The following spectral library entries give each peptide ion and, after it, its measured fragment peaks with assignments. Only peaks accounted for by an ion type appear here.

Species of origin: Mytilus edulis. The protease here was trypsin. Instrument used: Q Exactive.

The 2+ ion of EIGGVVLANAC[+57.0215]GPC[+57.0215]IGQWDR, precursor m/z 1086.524
<pre>
(175.119, 12) (y1)
(214.118, 12) (internal-GGV)
(215.138, 11) (a2)
(438.234, 30) (b5-H2O)
(456.245, 13) (b5)
(537.302, 10) (b6-H2O)
(661.305, 19) (y5)
(1031.474, 11) (y8)
(1088.494, 41) (y9)
(1248.526, 51) (y10)
(1319.561, 46) (y11)
(1433.605, 100) (y12)
(1504.633, 98) (y13)
(1617.730, 74) (y14)
(1716.788, 41) (y15)
</pre>
How sure: near certain

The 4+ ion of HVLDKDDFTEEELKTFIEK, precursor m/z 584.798
<pre>
(209.139, 100) (a2)
(221.128, 27) (internal-FT-CO)
(233.164, 12) (internal-FI-CO)
(237.134, 76) (b2)
(241.081, 11) (internal-EE-H2O)
(242.185, 7) (internal-LK)
(244.128, 7) (internal-DK)
(249.122, 25) (internal-FT)
(258.143, 36) (y2-H2O)
(259.092, 12) (internal-EE)
(261.158, 8) (internal-FI)
(276.154, 29) (y2)
(332.207, 28) (b3-H2O)
(345.681, 13) (b6-H2O²⁺)
(350.218, 19) (b3)
(354.686, 20) (b6²⁺)
(362.207, 12) (internal-TFI)
(388.135, 8) (internal-EEE)
(389.238, 22) (y3)
(412.199, 22) (b7²⁺)
(465.245, 35) (b4)
(527.250, 8) (b9-H2O²⁺)
(527.750, 8) (b9-NH3²⁺)
(536.311, 22) (y4)
(591.772, 9) (b10-H2O²⁺)
(593.338, 8) (b5)
(619.345, 18) (y5-H2O)
(637.352, 62) (y5)
(656.295, 8) (b11-H2O²⁺)
(665.296, 11) (b11²⁺)
(683.855, 17) (y11²⁺)
(708.362, 10) (b6)
(729.820, 14) (b12²⁺)
(765.447, 35) (y6)
(805.389, 10) (b7-H2O)
(823.394, 12) (b7)
(878.535, 21) (y7)
(1007.581, 11) (y8)
(1136.618, 14) (y9)
(1265.672, 9) (y10)
(1458.636, 7) (b12)
</pre>
How sure: near certain

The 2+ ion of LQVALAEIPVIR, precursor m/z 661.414
<pre>
(101.071, 8) (immonium Q)
(102.055, 7) (immonium E)
(143.117, 27) (internal-VA-CO)
(171.112, 20) (internal-VA)
(175.118, 25) (y1)
(183.148, 6) (internal-IP-CO)
(185.127, 9) (internal-AL)
(197.127, 8) (internal-PV)
(200.139, 17) (internal-QV-CO)
(201.086, 8) (internal-AE)
(211.144, 3) (internal-IP)
(214.153, 3) (a2)
(225.122, 17) (b2-NH3)
(228.133, 14) (internal-QV)
(242.149, 100) (b2)
(271.174, 3) (y2-NH3)
(284.194, 8) (internal-VAL)
(299.169, 8) (internal-QVA)
(310.210, 6) (internal-IPV)
(314.168, 7) (internal-LAE)
(341.217, 24) (b3)
(355.230, 6) (internal-VALA)
(385.205, 4) (internal-ALAE)
(412.253, 11) (b4)
(467.294, 18) (y4-NH3)
(484.324, 34) (y4)
(597.407, 37) (y5)
(726.448, 33) (y6)
(797.484, 76) (y7)
(910.567, 51) (y8)
(981.605, 85) (y9)
(1080.672, 79) (y10)
</pre>
How sure: near certain

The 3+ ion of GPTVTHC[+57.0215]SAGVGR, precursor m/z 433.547
<pre>
(110.071, 53) (immonium H)
(112.087, 2) (immonium R-NH3)
(127.086, 67) (a2)
(133.043, 10) (immonium C(cam))
(155.081, 26) (b2)
(158.092, 7) (y1-NH3)
(173.128, 32) (internal-TV-CO)
(175.118, 14) (y1)
(183.112, 8) (internal-TV-H2O)
(201.122, 14) (internal-TV)
(211.120, 3) (internal-TH-CO)
(215.113, 9) (y2-NH3)
(221.103, 3) (internal-TH-H2O)
(232.139, 8) (y2)
(238.117, 9) (b3-H2O)
(239.113, 25) (internal-TH)
(256.128, 7) (b3)
(331.206, 3) (y3)
(388.229, 30) (y4)
(399.141, 6) (internal-THC[+57.0215])
(422.196, 45) (y8²⁺)
(459.265, 22) (y5)
(472.721, 26) (y9²⁺)
(522.259, 10) (y10²⁺)
(528.285, 2) (y6-H2O)
(546.298, 47) (y6)
(572.782, 14) (y11²⁺)
(689.297, 3) (y7-NH3)
(706.328, 100) (y7)
(843.385, 20) (y8)
(944.431, 19) (y9)
</pre>
How sure: near certain

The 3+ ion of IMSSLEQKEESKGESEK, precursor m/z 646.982
<pre>
(147.113, 19) (y1)
(173.128, 25) (internal-SL-CO)
(201.123, 12) (internal-SL)
(217.136, 100) (a2)
(240.098, 5) (internal-EQ-H2O)
(243.134, 5) (internal-LE)
(245.132, 16) (b2)
(258.107, 5) (internal-EQ)
(258.146, 10) (y2-H2O)
(363.186, 27) (y3)
(417.196, 15) (internal-SSLE)
(549.249, 42) (y5)
(575.782, 10) (y10²⁺)
(631.302, 22) (y11-NH3²⁺)
(639.813, 6) (y11²⁺)
(677.345, 12) (y6)
(695.322, 16) (y12-H2O²⁺)
(760.875, 12) (y13²⁺)
(764.377, 34) (y7)
(804.389, 31) (y14²⁺)
(838.901, 17) (y15-H2O²⁺)
(839.402, 20) (y15-H2O²⁺ M+1)
(847.905, 99) (y15²⁺)
(893.423, 28) (y8)
(913.424, 52) (y16²⁺)
(1004.452, 16) (y9-H2O)
(1022.462, 56) (y9)
(1132.547, 6) (y10-H2O)
(1150.552, 37) (y10)
(1260.598, 5) (y11-H2O)
(1278.616, 19) (y11)
(1407.658, 15) (y12)
</pre>
How sure: near certain